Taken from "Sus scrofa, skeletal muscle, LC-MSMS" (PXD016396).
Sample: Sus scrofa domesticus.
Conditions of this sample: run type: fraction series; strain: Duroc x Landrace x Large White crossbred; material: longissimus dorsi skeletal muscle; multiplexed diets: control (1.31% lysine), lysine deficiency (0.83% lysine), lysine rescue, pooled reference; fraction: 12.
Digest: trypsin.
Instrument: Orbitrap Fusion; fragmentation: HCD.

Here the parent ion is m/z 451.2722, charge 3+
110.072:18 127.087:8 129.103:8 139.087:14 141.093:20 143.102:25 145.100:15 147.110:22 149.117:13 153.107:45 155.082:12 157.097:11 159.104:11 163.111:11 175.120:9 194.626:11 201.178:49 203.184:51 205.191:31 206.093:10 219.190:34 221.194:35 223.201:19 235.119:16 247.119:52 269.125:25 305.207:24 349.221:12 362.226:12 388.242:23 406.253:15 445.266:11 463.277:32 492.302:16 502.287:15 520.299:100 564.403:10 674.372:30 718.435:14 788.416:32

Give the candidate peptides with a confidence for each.
[iTRAQ8plex]-TGGPGNIK[iTRAQ8plex]
Estimated probability: 95%

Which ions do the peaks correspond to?
y2 564.403
y6²⁺ 445.266
b1 406.253
b2 463.277
b3 520.299
b5 674.372
b6 788.416
y4-NH3 718.435
b3-H2O 502.287
a3 492.302